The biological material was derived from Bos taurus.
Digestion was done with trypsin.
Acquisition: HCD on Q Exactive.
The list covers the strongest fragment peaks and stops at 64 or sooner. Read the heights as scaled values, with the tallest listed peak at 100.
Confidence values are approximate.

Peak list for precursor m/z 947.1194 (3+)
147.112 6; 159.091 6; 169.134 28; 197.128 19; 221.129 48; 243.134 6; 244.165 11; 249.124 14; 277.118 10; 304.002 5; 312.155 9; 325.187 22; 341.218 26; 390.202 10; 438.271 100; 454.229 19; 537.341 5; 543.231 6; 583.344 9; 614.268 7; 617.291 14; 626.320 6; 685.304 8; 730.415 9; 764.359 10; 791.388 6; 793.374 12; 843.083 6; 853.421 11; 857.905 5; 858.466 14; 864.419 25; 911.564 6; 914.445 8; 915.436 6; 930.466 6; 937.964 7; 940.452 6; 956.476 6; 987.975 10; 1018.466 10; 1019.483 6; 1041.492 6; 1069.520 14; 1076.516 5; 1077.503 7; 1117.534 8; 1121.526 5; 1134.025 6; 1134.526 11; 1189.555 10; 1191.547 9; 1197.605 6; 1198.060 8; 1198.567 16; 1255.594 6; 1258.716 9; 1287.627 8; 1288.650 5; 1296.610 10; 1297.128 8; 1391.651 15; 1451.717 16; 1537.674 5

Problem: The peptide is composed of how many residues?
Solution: It contains 23 residues.

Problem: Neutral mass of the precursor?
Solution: Computed: 2838.336 Da. Method: (m/z − 1.00728) × 3.

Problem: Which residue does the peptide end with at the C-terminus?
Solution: That is lysine (K).

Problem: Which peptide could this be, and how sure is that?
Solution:
  TFPVQEYFLEDC[Carbamidomethyl]IQM[Oxidation]THFVPPPK (99%)

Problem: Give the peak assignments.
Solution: y1+ = 147.112; y2+ = 244.165; y3+ = 341.218; y4+ = 438.271; y5+ = 537.341; y10+ = 1197.605; y13++ = 793.374; y14++ = 857.905; y15++ = 914.445; y16++ = 987.975; y17++ = 1069.520; y18++ = 1134.025; y19++ = 1198.060; y21+++ = 864.419; b2+ = 249.124; y19-NH3++ = 1189.555; a2+ = 221.129; int PVQ = 325.187; int FLE = 390.202; int PVQE = 454.229; int PVQEY = 617.291; int PVQEYF = 764.359; y18++ M+1 = 1134.526; y19++ M+1 = 1198.567